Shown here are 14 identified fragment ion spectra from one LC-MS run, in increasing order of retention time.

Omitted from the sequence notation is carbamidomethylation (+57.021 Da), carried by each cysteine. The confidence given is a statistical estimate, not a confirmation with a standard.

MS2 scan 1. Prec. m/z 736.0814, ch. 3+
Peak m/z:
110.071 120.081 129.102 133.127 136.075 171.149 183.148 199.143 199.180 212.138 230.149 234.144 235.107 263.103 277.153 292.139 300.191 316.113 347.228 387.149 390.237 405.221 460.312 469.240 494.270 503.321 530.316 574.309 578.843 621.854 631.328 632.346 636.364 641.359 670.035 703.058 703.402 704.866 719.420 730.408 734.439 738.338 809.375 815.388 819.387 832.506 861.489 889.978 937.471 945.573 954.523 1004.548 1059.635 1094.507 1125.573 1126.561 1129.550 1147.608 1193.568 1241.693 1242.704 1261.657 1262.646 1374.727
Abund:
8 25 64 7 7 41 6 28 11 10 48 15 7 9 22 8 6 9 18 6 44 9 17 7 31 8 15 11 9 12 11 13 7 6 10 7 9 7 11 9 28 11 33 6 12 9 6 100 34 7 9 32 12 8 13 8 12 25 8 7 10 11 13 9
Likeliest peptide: VVTKPGHIINPIKAEDVGYR
Confidence: 99%
PTMs: none
Share of listed intensity explained: 57%
Bond coverage: 13 of 19
Protein match: U3 small nucleolar RNA-associated protein 14 homolog A (UTP14A, Q9BVJ6)
Order taken from the database: P5-H7, E15-D16, V17-R20
Annotated peaks: 110.071 immonium H | 136.075 immonium Y | 171.149 a2 | 199.143 b2 | 212.138 TK-H2O internal | 230.149 TK internal | 292.139 PGH internal | 300.191 b3 | 316.113 AED internal | 405.221 PGHI internal | 469.240 y8²⁺ | 494.270 y4 | 530.316 b10²⁺ | 574.309 y10²⁺ | 578.843 b11²⁺ | 631.328 y11²⁺ | 632.346 PGHIIN internal | 670.035 y18³⁺ | 703.058 y19³⁺ | 719.420 b7 | 730.408 p-NH3³⁺ | 738.338 y6 | 809.375 y7 | 832.506 b8 | 889.978 y16²⁺ | 937.471 y8 | 1004.548 y18²⁺ | 1059.635 b10 | 1147.608 y10 | 1261.657 y11 | 1374.727 y12

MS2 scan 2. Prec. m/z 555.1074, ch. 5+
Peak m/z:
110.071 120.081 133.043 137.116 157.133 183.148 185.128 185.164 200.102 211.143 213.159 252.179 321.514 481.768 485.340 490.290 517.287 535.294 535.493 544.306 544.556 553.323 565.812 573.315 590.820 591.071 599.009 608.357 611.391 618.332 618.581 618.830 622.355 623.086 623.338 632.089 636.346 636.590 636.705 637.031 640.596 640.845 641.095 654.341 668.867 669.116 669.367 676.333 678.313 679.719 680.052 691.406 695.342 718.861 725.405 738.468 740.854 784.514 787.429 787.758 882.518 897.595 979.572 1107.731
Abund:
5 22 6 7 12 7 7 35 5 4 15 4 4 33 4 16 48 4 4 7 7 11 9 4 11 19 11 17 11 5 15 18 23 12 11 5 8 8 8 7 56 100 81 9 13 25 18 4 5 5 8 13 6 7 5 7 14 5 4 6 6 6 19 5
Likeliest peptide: VLAQADHELHGAQLSLRPAPPRAPAR
Confidence: 90%
PTMs: none
Share of listed intensity explained: 13%
Bond coverage: 8 of 25
Protein match: Protein mono-ADP-ribosyltransferase PARP10 (PARP10, Q53GL7)
Order taken from the database: A3-Q4, A5-D6, G11-R26
Annotated peaks: 110.071 immonium H | 185.164 a2 | 213.159 b2 | 535.294 y25⁵⁺ | 535.493 y25⁵⁺ iso1 | 553.323 y16³⁺ | 599.009 y17³⁺ | 636.705 y18³⁺ | 679.719 y19³⁺ | 680.052 y19³⁺ iso1 | 725.405 y20³⁺ | 787.429 y22³⁺ | 787.758 y22³⁺ iso1

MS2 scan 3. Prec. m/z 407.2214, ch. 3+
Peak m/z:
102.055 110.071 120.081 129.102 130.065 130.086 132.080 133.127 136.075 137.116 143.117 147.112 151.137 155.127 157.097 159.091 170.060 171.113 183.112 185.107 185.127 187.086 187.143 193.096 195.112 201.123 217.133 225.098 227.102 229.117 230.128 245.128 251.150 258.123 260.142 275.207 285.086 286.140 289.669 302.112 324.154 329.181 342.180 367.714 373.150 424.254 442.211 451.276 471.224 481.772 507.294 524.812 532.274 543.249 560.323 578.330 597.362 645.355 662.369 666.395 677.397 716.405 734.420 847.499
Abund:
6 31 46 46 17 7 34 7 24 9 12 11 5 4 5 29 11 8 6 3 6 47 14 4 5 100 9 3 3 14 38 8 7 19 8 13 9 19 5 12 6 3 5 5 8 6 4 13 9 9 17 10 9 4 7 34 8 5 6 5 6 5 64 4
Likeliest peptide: AWDIGVATMKK
Confidence: 99%
PTMs: none
Share of listed intensity explained: 40%
Bond coverage: 8 of 10
Protein match: Peptidyl-prolyl cis-trans isomerase FKBP5 (FKBP5, Q13451)
Order taken from the database: A1-W2, T8-M9
Annotated peaks: 129.102 y1-H2O | 130.086 y1-NH3 | 147.112 y1 | 159.091 immonium W | 195.112 y3-NH3²⁺ | 230.128 a2 | 258.123 b2 | 275.207 y2 | 286.140 DIG internal | 289.669 y5²⁺ | 329.181 GVAT internal | 367.714 y7²⁺ | 373.150 b3 | 424.254 y8²⁺ | 481.772 y9²⁺ | 507.294 y4 | 543.249 b5 | 560.323 y5-H2O | 578.330 y5 | 677.397 y6 | 716.405 y7-H2O | 734.420 y7 | 847.499 y8

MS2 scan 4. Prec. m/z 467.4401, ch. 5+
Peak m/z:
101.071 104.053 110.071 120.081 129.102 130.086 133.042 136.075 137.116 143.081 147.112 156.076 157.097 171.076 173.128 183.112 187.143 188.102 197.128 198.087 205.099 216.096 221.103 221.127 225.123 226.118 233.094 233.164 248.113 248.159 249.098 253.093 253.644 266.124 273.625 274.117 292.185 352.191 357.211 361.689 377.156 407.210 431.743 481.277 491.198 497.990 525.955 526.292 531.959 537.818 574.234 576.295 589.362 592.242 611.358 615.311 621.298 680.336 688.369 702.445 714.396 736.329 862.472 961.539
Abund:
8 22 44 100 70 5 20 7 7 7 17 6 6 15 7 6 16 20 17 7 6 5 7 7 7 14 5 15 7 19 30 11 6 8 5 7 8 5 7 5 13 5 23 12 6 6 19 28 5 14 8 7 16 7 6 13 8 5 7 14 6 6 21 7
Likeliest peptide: QHQNTMEDKFIVCLNKVTK
Confidence: 99%
PTMs: only the fixed ones
Share of listed intensity explained: 65%
Bond coverage: 10 of 18
Protein match: DNA-dependent protein kinase catalytic subunit (PRKDC, P78527)
Order taken from the database: Q1-H2, Q3-M6, E7-K9, N15-V17
Annotated peaks: 101.071 a1 | 104.053 immonium M | 110.071 immonium H | 120.081 immonium F | 129.102 y1-H2O | 130.086 y1-NH3 | 133.042 immonium C(cam) | 147.112 y1 | 188.102 NT-CO internal | 197.128 y5³⁺ | 198.087 NT-H2O internal | 205.099 TM-CO internal | 216.096 NT internal | 233.094 TM internal | 248.113 b2-H2O | 248.159 y2 | 249.098 b2-NH3 | 266.124 b2 | 377.156 b3-NH3 | 431.743 y7²⁺ | 481.277 y8²⁺ | 491.198 b4-NH3 | 531.959 y13³⁺ | 537.818 y9²⁺ | 589.362 y5 | 592.242 b5-NH3 | 611.358 y10²⁺ | 702.445 y6 | 862.472 y7 | 961.539 y8

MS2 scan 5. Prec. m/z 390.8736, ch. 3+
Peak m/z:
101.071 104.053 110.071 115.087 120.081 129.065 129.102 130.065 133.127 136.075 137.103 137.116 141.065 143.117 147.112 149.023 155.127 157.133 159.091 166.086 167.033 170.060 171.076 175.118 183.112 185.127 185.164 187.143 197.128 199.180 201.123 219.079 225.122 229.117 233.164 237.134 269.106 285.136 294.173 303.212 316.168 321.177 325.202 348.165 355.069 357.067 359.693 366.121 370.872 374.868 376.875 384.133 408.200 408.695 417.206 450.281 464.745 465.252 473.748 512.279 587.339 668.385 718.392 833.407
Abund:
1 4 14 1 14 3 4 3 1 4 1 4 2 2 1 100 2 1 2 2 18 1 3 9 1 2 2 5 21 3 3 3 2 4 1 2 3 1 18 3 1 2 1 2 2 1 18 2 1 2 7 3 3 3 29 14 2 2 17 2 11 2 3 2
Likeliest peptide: [-17.0265]-QLLDMHFKR
Confidence: 99%
PTMs: cyclisation to pyroglutamate on the N-terminus
Share of listed intensity explained: 50%
Bond coverage: 7 of 8
Protein match: Transcriptional repressor CTCF (CTCF, P49711)
Order taken from the database: Q1-L2
Annotated peaks: 101.071 immonium Q | 104.053 immonium M | 110.071 immonium H | 120.081 immonium F | 175.118 y1 | 197.128 a2 | 201.123 LD-CO internal | 225.122 b2 | 229.117 LD internal | 269.106 MH internal | 285.136 HF internal | 294.173 y4²⁺ | 303.212 y2 | 316.168 y7³⁺ | 321.177 b3-NH3 | 359.693 y5²⁺ | 384.133 DMH internal | 408.200 y6-H2O²⁺ | 408.695 y6-NH3²⁺ | 417.206 y6²⁺ | 450.281 y3 | 464.745 y7-H2O²⁺ | 473.748 y7²⁺ | 587.339 y4 | 833.407 y6

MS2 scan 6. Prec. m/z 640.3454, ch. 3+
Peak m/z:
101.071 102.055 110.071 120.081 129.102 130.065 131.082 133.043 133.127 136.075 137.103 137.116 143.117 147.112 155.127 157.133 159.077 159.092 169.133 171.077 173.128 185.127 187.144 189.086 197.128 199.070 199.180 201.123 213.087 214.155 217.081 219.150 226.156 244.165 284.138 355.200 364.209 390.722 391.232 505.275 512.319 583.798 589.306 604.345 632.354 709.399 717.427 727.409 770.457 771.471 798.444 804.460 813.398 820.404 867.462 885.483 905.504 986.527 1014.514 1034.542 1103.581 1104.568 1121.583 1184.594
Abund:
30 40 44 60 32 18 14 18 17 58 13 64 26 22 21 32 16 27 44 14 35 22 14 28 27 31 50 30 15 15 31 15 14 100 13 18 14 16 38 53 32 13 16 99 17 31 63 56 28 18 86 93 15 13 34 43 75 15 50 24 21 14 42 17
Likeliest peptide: LRELQSASETSLVNFPK
Confidence: 99%
PTMs: none
Share of listed intensity explained: 68%
Bond coverage: 12 of 16
Protein match: Chromodomain-helicase-DNA-binding protein 9 (CHD9, Q3L8U1)
Order taken from the database: L1-L4, Q5-S6
Annotated peaks: 101.071 immonium Q | 102.055 immonium E | 120.081 immonium F | 129.102 y1-H2O | 131.082 SA-CO internal | 147.112 y1 | 159.077 SA internal | 171.077 TS-H2O internal | 173.128 SL-CO internal | 189.086 TS internal | 199.070 SE-H2O internal | 201.123 SL internal | 217.081 SE internal | 226.156 y2-H2O | 244.165 y2 | 355.200 b6-H2O²⁺ | 364.209 b6²⁺ | 390.722 b7-H2O²⁺ | 391.232 y3 | 505.275 y4 | 512.319 b4 | 604.345 y5 | 709.399 b6-H2O | 717.427 y6 | 727.409 b6 | 798.444 b7 | 804.460 y7 | 867.462 b8-H2O | 885.483 b8 | 905.504 y8 | 986.527 a9 | 1014.514 b9 | 1034.542 y9 | 1103.581 y10-H2O | 1104.568 y10-NH3 | 1121.583 y10 | 1184.594 b11-H2O

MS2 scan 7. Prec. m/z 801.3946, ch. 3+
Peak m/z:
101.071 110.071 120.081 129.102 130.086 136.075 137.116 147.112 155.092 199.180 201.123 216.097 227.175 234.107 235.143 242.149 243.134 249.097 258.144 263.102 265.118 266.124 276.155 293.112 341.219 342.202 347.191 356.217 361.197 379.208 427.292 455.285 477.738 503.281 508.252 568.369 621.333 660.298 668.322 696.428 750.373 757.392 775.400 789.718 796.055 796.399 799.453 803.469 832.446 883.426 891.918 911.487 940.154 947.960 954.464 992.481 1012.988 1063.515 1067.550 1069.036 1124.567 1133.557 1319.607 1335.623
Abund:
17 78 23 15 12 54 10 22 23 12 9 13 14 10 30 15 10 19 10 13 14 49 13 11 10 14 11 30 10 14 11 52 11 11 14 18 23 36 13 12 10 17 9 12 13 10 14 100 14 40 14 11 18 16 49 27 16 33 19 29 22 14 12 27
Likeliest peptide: HQLEIFDALGSQACSNKNLEK
Confidence: 99%
PTMs: only the fixed ones
Share of listed intensity explained: 53%
Bond coverage: 14 of 20
Protein match: Microtubule-actin cross-linking factor 1, isoforms 1/2/3/4/5 (MACF1, Q9UPN3)
Order taken from the database: H1-Q2, F6-D7, S11-Q12, S15-K17, N18-L19
Annotated peaks: 101.071 immonium Q | 110.071 immonium H | 120.081 immonium F | 129.102 y1-H2O | 130.086 y1-NH3 | 147.112 y1 | 216.097 SQ internal | 242.149 QL internal | 243.134 LE internal | 249.097 b2-NH3 | 258.144 y2-H2O | 263.102 FD internal | 266.124 b2 | 276.155 y2 | 356.217 LEI internal | 361.197 b3-H2O | 379.208 b3 | 477.738 b8²⁺ | 503.281 y4 | 508.252 b4 | 621.333 b5 | 668.322 y12²⁺ | 832.446 y7 | 883.426 b7 | 947.960 y17²⁺ | 954.464 b8 | 992.481 y8 | 1063.515 y9 | 1067.550 b9 | 1069.036 y19²⁺ | 1124.567 b10 | 1335.623 y12

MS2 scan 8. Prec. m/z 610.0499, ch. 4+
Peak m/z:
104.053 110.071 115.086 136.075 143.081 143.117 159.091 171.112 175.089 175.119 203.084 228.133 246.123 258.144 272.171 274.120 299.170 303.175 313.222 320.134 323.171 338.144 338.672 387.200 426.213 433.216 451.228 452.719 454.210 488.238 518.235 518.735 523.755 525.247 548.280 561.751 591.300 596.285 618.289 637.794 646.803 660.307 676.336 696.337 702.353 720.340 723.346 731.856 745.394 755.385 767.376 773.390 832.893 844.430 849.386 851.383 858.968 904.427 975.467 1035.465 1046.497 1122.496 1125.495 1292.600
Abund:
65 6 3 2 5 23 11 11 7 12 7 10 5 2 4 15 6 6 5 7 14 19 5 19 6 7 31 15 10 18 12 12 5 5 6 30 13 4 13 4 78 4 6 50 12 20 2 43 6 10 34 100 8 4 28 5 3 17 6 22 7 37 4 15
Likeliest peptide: EAHLPPGAMAAVGLSWEECKQR
Confidence: 99%
PTMs: only the fixed ones
Share of listed intensity explained: 95%
Bond coverage: 18 of 21
Protein match: Fatty acid synthase (FASN, P49327)
Order taken from the database: E1-H3, C19-K20
Annotated peaks: 104.053 immonium M | 110.071 immonium H | 115.086 AA-CO internal | 143.081 AA internal | 143.117 AV-CO internal | 159.091 immonium W | 171.112 AV internal | 175.089 AM-CO internal | 175.119 y1 | 203.084 AM internal | 228.133 AVG internal | 246.123 SW-CO internal | 258.144 GLS internal | 274.120 SW internal | 299.170 AAVG internal | 303.175 y2 | 320.134 b3-H2O | 323.171 b6²⁺ | 338.144 b3 | 387.200 b8²⁺ | 433.216 b4-H2O | 451.228 b4 | 452.719 b9²⁺ | 454.210 PPGAM internal | 488.238 b10²⁺ | 518.235 y7²⁺ | 518.735 y7²⁺ iso1 | 523.755 b11²⁺ | 525.247 PPGAMA internal | 548.280 b5 | 561.751 y8²⁺ | 591.300 y4 | 618.289 y9²⁺ | 637.794 y10-H2O²⁺ | 646.803 y10²⁺ | 696.337 y11²⁺ | 702.353 b7 | 720.340 y5 | 723.346 y12-NH3²⁺ | 731.856 y12²⁺ | 745.394 a8 | 755.385 b8-H2O | 767.376 y13²⁺ | 773.390 b8 | 832.893 y14²⁺ | 849.386 y6 | 904.427 b9 | 975.467 b10 | 1035.465 y7 | 1046.497 b11 | 1122.496 y8 | 1292.600 y10

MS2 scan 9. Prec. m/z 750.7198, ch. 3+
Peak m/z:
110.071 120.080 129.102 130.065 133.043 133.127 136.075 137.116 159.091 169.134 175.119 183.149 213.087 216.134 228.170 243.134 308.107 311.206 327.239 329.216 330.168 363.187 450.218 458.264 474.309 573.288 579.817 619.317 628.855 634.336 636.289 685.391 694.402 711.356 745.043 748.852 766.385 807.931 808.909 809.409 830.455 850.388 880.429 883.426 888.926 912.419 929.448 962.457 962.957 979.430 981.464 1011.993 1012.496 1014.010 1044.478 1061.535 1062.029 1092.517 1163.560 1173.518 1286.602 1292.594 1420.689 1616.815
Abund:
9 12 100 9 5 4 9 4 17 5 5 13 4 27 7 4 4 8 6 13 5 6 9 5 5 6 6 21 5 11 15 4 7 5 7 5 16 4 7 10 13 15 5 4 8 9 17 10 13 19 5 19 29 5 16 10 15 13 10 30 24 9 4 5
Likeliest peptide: KVVFCPVKEALEVDWSSEK
Confidence: 99%
PTMs: only the fixed ones
Share of listed intensity explained: 57%
Bond coverage: 14 of 18
Protein match: SUMO-activating enzyme subunit 1 (SAE1, Q9UBE0)
Order taken from the database: P6-V7, V13-D14, S17-K19
Annotated peaks: 120.080 immonium F | 129.102 y1-H2O | 133.043 immonium C(cam) | 159.091 immonium W | 228.170 b2 | 327.239 b3 | 363.187 y3 | 450.218 y4 | 474.309 b4 | 579.817 b10²⁺ | 634.336 b5 | 636.289 y5 | 745.043 p-NH3³⁺ | 807.931 b14²⁺ | 808.909 y14²⁺ | 809.409 y14²⁺ iso1 | 830.455 b7 | 850.388 y7 | 888.926 y15²⁺ | 962.457 y16²⁺ | 962.957 y16²⁺ iso1 | 979.430 y8 | 1011.993 y17²⁺ | 1012.496 y17²⁺ iso1 | 1061.535 y18²⁺ | 1062.029 y18²⁺ iso1 | 1092.517 y9 | 1163.560 y10 | 1292.594 y11 | 1420.689 y12 | 1616.815 y14

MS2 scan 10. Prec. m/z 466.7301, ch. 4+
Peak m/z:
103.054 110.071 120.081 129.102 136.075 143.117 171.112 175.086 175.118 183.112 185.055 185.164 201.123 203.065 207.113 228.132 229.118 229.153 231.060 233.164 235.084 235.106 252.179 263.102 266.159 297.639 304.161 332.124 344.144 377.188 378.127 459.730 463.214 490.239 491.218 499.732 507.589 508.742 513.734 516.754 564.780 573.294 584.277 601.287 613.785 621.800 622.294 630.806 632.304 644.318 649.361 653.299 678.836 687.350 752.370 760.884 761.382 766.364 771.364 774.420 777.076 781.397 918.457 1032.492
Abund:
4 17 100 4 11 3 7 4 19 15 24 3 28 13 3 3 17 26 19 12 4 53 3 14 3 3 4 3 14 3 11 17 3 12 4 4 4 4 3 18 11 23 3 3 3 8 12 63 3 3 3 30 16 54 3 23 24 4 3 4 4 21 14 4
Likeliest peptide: LDDFLDLNHKYWER
Confidence: 99%
PTMs: none
Share of listed intensity explained: 81%
Bond coverage: 13 of 13
Protein match: Ubiquitin-like domain-containing CTD phosphatase 1 (UBLCP1, Q8WVY7)
Order taken from the database: none
Annotated peaks: 110.071 immonium H | 120.081 immonium F | 136.075 immonium Y | 175.118 y1 | 201.123 a2 | 203.065 DD-CO internal | 228.132 LN internal | 229.118 b2 | 231.060 DD internal | 235.106 DF-CO internal | 263.102 DF internal | 266.159 HK internal | 304.161 y2 | 344.144 b3 | 378.127 DDF internal | 459.730 y6²⁺ | 463.214 a4 | 490.239 y3 | 491.218 b4 | 507.589 y11³⁺ | 516.754 y7²⁺ | 564.780 y8-NH3²⁺ | 573.294 y8²⁺ | 584.277 y13³⁺ | 621.800 y9-H2O²⁺ | 622.294 y9-NH3²⁺ | 630.806 y9²⁺ | 653.299 y4 | 678.836 b11-H2O²⁺ | 687.350 y10²⁺ | 752.370 y11-NH3²⁺ | 760.884 y11²⁺ | 761.382 y11²⁺ iso1 | 781.397 y5 | 918.457 y6 | 1032.492 y7

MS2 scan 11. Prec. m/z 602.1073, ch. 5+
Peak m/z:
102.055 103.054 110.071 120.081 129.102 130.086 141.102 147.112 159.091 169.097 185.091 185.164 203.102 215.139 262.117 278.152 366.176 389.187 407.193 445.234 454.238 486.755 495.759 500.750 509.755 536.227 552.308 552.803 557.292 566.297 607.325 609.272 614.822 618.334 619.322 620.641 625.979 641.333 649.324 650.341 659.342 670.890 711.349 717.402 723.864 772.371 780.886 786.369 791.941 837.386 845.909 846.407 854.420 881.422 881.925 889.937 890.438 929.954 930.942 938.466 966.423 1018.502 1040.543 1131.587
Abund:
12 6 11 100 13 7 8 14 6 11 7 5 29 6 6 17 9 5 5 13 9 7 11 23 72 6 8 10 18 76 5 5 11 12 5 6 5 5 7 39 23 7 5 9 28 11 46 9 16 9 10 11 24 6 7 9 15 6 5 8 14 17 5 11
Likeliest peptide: ELHRAPEGQLPAFNEDGLRQVLEEMK
Confidence: 99%
PTMs: none
Share of listed intensity explained: 67%
Bond coverage: 11 of 25
Protein match: DNA replication complex GINS protein PSF1 (GINS1, Q14691)
Order taken from the database: E1-A5, P6-G8, F13-E15, D16-V21, L22-E23
Annotated peaks: 102.055 a1 | 110.071 immonium H | 120.081 immonium F | 129.102 y1-H2O | 130.086 y1-NH3 | 141.102 AP-CO internal | 147.112 y1 | 169.097 AP internal | 215.139 a2 | 262.117 FN internal | 278.152 y2 | 389.187 y3-H2O | 407.193 y3 | 454.238 RAPE internal | 500.750 b9-H2O²⁺ | 509.755 b9²⁺ | 557.292 b10-H2O²⁺ | 566.297 b10²⁺ | 607.325 b5 | 614.822 b11²⁺ | 625.979 y16³⁺ | 641.333 b12-H2O²⁺ | 649.324 y5 | 650.341 b12²⁺ | 659.342 y11²⁺ | 845.909 y14-NH3²⁺ | 846.407 y14-NH3²⁺ iso1 | 854.420 y14²⁺ | 881.422 y15-NH3²⁺ | 881.925 y15-NH3²⁺ iso1 | 889.937 y15²⁺ | 890.438 b8 | 929.954 y16-NH3²⁺ | 938.466 y16²⁺ | 1018.502 b9 | 1131.587 b10

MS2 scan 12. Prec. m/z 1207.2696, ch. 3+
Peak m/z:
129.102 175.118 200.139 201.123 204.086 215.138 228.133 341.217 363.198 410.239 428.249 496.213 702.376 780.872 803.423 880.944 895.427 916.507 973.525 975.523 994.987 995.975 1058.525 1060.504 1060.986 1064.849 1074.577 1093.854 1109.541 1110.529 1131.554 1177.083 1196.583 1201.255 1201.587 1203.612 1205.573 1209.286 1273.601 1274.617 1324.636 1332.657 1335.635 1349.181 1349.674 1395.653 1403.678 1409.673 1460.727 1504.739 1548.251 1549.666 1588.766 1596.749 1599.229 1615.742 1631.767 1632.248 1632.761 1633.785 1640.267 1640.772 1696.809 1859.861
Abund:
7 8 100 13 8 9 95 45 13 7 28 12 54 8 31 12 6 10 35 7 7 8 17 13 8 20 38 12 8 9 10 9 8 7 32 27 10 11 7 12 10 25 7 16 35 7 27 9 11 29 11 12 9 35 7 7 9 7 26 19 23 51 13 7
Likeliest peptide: NIISPPWDFREFEVEKQTAEETGLTPLETSR
Confidence: 99%
PTMs: none
Share of listed intensity explained: 77%
Bond coverage: 18 of 30
Protein match: Cell division cycle protein 16 homolog (CDC16, Q13042)
Order taken from the database: N1-I2, P6-D8, F9-E13, V14-E15, K16-Q17, P26-E28, T29-S30
Annotated peaks: 175.118 y1 | 200.139 a2 | 201.123 IS internal | 215.138 LT internal | 228.133 b2 | 341.217 b3 | 363.198 y3 | 410.239 b4-H2O | 428.249 b4 | 496.213 PPWD internal | 702.376 y6 | 803.423 y7 | 880.944 y16²⁺ | 916.507 y8 | 973.525 y9 | 994.987 y18²⁺ | 1058.525 b17²⁺ | 1074.577 y10 | 1093.854 y28³⁺ | 1131.554 y29³⁺ | 1201.255 p-H2O³⁺ | 1201.587 p-NH3³⁺ | 1203.612 y11 | 1273.601 b21²⁺ | 1332.657 y12 | 1349.181 y23²⁺ | 1349.674 y23²⁺ iso1 | 1403.678 y13 | 1504.739 y14 | 1548.251 y26²⁺ | 1596.749 y27²⁺ | 1615.742 y15-NH3 | 1631.767 b13 | 1640.267 y28²⁺ | 1640.772 y28²⁺ iso1 | 1696.809 y29²⁺ | 1859.861 b15

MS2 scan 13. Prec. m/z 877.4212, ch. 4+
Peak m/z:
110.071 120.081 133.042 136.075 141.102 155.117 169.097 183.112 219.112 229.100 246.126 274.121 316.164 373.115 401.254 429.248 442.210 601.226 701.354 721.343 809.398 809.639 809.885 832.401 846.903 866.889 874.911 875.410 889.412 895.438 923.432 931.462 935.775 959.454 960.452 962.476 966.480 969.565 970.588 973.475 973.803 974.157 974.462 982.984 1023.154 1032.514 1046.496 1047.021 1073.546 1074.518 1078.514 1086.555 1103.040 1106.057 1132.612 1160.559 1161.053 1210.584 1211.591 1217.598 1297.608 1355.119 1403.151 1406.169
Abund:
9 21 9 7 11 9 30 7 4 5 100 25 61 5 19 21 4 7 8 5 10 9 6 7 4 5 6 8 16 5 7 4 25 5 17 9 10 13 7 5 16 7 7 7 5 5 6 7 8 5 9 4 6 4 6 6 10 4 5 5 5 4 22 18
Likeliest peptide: CLPAFLPDCLDLETLGHCLAHLAGMGGSPVER
Confidence: 90%
PTMs: only the fixed ones
Share of listed intensity explained: 68%
Bond coverage: 15 of 31
Protein match: E3 ubiquitin-protein ligase RNF213 (RNF213, Q63HN8)
Order taken from the database: C1-L2, P3-A4, P7-L10, E13-T14, G16-A20, G26-R32
Annotated peaks: 110.071 immonium H | 120.081 immonium F | 133.042 a1 | 141.102 PA-CO internal | 169.097 PA internal | 219.112 AF internal | 246.126 a2 | 274.121 b2 | 316.164 PAF internal | 373.115 PDC internal | 429.248 LPAF internal | 442.210 b4 | 601.226 PDCLD internal | 701.354 y7 | 832.401 y8 | 874.911 y17²⁺ | 875.410 y17²⁺ iso1 | 889.412 y9 | 931.462 y18²⁺ | 935.775 y26³⁺ | 960.452 y10 | 973.475 y27³⁺ | 973.803 y27³⁺ iso1 | 1046.496 y20²⁺ | 1073.546 y11 | 1078.514 y30³⁺ | 1103.040 y21²⁺ | 1160.559 y22²⁺ | 1161.053 y22²⁺ iso1 | 1210.584 y12 | 1211.591 y12 iso1 | 1403.151 y26²⁺

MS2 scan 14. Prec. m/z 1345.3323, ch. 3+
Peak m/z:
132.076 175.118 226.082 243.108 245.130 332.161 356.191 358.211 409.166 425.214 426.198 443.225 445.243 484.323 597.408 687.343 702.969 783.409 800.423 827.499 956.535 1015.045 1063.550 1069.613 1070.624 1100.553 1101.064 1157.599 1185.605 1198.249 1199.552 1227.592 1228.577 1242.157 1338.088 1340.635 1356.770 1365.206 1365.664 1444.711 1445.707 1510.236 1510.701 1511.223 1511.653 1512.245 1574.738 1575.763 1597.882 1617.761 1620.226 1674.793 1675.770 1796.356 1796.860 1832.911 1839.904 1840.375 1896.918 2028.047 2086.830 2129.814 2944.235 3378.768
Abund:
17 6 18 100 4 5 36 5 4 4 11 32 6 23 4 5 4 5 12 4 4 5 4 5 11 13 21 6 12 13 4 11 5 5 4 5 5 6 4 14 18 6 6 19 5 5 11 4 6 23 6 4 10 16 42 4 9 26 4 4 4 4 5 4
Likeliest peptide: NQISPFISQMCNMLGLGDMNADQLASKLEETLPVIR
Confidence: 90%
PTMs: only the fixed ones
Share of listed intensity explained: 65%
Bond coverage: 17 of 35
Protein match: ATPase GET3 (GET3, O43681)
Order taken from the database: N1-Q2, P5-F6, S8-Q9, C11-M13, G15-L16, G17-D18, M19-K27, E30-T31, P33-I35
Annotated peaks: 175.118 y1 | 226.082 b2-NH3 | 243.108 b2 | 245.130 ML internal | 332.161 SPF internal | 356.191 b3 | 358.211 PFI internal | 425.214 b4-H2O | 426.198 b4-NH3 | 443.225 b4 | 445.243 ISPF internal | 484.323 y4 | 597.408 y5 | 687.343 b6 | 783.409 b7-NH3 | 800.423 b7 | 827.499 y7 | 956.535 y8 | 1063.550 y19-NH3²⁺ | 1069.613 y9 | 1100.553 y20²⁺ | 1101.064 y20²⁺ iso1 | 1185.605 y22²⁺ | 1242.157 y23²⁺ | 1444.711 y26²⁺ | 1510.236 y27²⁺ | 1617.761 y29²⁺ | 1796.356 y32²⁺ | 1796.860 y32²⁺ iso1 | 1839.904 y33²⁺ | 2028.047 y18

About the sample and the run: The sample originates from Homo sapiens. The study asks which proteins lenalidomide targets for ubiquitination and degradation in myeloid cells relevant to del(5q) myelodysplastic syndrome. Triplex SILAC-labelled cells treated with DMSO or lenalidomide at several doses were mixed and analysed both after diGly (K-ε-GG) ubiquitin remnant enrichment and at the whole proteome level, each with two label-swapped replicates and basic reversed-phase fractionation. Sample conditions: extract: whole proteome; method: triplex SILAC (light/medium/heavy), basic reversed-phase fractionation, Q Exactive; silac mix: light lenalidomide 1 uM, medium lenalidomide 10 uM, heavy DMSO; fraction: 12. Enzyme: trypsin. The technique used to fragment the peptides was HCD.